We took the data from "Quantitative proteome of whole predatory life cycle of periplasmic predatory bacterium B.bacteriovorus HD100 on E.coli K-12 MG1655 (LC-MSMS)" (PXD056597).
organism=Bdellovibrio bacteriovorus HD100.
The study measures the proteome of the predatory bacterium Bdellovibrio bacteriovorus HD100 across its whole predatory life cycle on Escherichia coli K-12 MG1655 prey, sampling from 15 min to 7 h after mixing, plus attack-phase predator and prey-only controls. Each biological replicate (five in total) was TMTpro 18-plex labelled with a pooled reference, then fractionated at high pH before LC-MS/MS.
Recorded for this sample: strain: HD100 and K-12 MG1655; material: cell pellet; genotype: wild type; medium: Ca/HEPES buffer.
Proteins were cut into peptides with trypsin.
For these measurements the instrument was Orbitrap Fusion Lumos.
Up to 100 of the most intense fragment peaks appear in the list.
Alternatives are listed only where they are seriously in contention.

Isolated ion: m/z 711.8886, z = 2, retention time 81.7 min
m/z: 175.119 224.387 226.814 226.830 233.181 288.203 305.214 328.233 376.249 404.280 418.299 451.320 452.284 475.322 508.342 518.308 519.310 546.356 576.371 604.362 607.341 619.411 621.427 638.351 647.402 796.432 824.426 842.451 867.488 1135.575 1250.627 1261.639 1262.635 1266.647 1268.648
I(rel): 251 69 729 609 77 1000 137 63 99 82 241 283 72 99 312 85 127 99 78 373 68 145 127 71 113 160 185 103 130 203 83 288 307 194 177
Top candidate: (tmtpro)-FEGWPVDIR
Assignment confidence: high, 99%
Mods: a TMTpro tag on the N-terminus
Elemental formula: C61[13C]7H100N14[15N]2O17
Bond coverage: 6 of 8
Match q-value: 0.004
Protein match: Transcription-repair-coupling factor (mfd, Q6MGN1)
Residues: 707-715
Residues the ladder does not order: P5-D7
What each peak is:
y2: 288.203
y1: 175.119
b7: 1135.575
b4: 824.426
a4: 796.432
tag ion: 305.214
y7: 842.451
b1: 452.284
b3: 638.351